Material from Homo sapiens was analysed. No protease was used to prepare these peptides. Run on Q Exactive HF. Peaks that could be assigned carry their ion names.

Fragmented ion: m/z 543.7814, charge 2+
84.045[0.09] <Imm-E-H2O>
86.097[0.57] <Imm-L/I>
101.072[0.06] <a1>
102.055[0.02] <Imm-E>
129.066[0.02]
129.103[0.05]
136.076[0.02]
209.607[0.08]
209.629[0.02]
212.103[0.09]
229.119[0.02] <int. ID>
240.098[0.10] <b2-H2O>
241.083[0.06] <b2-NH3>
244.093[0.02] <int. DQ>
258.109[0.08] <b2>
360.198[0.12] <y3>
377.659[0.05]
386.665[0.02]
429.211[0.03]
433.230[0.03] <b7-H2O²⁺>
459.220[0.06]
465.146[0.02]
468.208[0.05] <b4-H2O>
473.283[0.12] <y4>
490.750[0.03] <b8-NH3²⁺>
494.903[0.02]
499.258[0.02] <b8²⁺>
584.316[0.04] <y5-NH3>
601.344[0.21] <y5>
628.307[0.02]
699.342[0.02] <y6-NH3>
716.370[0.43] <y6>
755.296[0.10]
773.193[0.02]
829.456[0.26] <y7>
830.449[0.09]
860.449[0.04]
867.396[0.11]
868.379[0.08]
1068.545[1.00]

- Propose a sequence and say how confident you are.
  QEIDQLRNA
Certainty: 99%